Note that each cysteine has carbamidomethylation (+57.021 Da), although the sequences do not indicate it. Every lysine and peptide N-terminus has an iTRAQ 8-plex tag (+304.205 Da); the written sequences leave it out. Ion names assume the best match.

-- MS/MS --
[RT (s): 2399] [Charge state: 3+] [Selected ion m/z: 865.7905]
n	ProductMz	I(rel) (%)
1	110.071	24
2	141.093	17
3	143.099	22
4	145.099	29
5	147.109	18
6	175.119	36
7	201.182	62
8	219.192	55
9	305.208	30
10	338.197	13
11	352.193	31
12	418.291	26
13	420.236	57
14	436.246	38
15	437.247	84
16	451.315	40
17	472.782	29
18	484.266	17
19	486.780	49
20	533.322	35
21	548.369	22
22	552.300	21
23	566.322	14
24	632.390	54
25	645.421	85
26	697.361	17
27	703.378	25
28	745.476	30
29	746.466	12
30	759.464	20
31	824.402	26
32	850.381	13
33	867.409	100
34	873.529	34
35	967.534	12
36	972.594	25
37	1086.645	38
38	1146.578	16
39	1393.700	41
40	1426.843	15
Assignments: {"175.119": "y1 +R", "967.534": "y5", "484.266": "y5++", "1393.700": "y9", "697.361": "y9++", "566.322": "b3 +GFG", "703.378": "b4 +H", "352.193": "b4++", "437.247": "b6++ +IG", "486.780": "b7++ +V", "552.300": "b8++ +M", "110.071": "imm(H)"}
Likeliest peptide: GFGHIGVMVPDVDKACER
Confidence in the match: 90%
PTMs: only the fixed ones | Elemental formula: C99[13C]14H183N31[15N]2O32S2 | Calculated mass: 2594.3559 Da | Precursor mass error: -2.4 ppm | Share of listed intensity explained: 28% | Species: Penaeus vannamei | Order taken from the database: G1-G3, I5-G6, P10-D13, K14-E17

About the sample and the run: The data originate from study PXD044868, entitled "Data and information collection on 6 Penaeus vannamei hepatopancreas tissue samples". The sample was obtained from Penaeus vannamei. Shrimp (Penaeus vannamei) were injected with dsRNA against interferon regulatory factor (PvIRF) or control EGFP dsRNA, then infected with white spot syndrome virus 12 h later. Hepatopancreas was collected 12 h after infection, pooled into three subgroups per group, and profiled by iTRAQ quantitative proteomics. The sample: material: hepatopancreas; treatment: white spot syndrome virus infection; time: 12 h post infection. The enzyme used for digestion was trypsin. Acquisition instrument: Q Exactive HF.